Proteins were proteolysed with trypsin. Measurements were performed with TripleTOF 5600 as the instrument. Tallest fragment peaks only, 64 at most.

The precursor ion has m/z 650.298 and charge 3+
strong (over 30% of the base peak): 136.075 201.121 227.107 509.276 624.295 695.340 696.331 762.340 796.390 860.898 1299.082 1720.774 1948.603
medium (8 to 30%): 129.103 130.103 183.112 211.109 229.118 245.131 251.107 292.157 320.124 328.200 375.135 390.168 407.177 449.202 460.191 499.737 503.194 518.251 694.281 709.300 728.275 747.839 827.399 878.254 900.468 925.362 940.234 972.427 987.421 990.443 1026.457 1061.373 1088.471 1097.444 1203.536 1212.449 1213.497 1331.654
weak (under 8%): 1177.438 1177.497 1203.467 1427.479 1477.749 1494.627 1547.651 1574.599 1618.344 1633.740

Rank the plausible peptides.
EVPEYKDEYTADYQAK 0.99

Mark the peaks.
129.10 [y1-H2O], 136.08 [Y immonium], 201.12 [a2], 211.11 [b2-H2O], 229.12 [b2], 328.20 [y3-H2O], 390.17 [internal PEY], 509.28 [y4], 624.30 [y5], 695.34 [y6], 747.84 [y12++], 796.39 [y7], 860.90 [y14++], 972.43 [b8-H2O], 990.44 [b8], 1088.47 [y9], 1203.54 [y10], 1720.77 [y14]

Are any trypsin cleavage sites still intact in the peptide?
Cleavage was missed after K6, for a total of 1.

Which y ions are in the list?
y4, y5, y6, y7, y9, y10, y12 and y14.

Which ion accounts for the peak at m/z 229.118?
At m/z 229.118 the ion is b2, which denotes the first 2 residues (EV), charge 1+.

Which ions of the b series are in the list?
b2 and b8.